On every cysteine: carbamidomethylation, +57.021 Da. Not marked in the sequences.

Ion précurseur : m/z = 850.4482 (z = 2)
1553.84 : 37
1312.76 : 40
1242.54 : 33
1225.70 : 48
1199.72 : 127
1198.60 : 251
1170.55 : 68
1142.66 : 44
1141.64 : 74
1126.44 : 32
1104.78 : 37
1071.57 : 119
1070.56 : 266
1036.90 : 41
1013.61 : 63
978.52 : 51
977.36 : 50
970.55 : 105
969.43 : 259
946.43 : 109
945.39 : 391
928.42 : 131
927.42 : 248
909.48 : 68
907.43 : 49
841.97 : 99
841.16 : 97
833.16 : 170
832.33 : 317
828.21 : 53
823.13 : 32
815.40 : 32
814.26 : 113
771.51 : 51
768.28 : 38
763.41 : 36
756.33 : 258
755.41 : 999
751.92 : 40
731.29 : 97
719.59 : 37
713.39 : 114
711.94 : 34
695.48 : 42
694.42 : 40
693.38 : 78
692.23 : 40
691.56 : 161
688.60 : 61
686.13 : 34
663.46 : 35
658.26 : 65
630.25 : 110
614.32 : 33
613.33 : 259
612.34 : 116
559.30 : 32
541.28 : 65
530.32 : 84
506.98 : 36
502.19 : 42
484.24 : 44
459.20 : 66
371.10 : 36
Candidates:
  SATELGATDVPGAAAQLK [high, 99%]
Modified residues: none | Formula: C72H122N20O27 | Matched intensity: 66% | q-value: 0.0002 | Organism: Chlamydomonas reinhardtii | Neutral mass: 1698.882 Da
Interpreted peaks: 755.41: y(8) | 945.39: b(10) | 1070.56: y(11) | 969.43: y(10) | 756.33: y(8) iso1 | 1198.60: y(13) | 927.42: b(10)-18 | 928.42: b(10)-18 iso1 | 1199.72: y(13) iso1 | 1071.57: y(11) iso1 | 612.34: b(7)-18 | 713.39: b(8)-18 | 630.25: b(7) | 946.43: b(10) iso1 | 970.55: y(10) iso1 | 731.29: b(8) | 841.16: p-18^2 | 530.32: y(5) | 1141.64: y(12) | 1170.55: b(13) | 459.20: y(4) | 658.26: y(7) | 541.28: b(6)-18 | 771.51: y(16)^2 | 484.24: b(5)-18 | 1142.66: y(12) iso1 | 502.19: b(5) | 1553.84: b(17) | 371.10: b(4)-18 | 559.30: b(6)

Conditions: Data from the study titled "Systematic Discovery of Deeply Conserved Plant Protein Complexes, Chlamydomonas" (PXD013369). Origin (species): Chlamydomonas reinhardtii. Conditions of this sample: run type: fraction series; strain: UTEX 2337 (cell wall-less); material: whole cells; extract: nuclear extract (CelLytic PN kit); method: size exclusion fractionation (BioSep-SEC-s4000), Orbitrap Fusion; fraction: 14. Protease for the digest: trypsin. The fragment scans are low resolution (about ±0.5 m/z).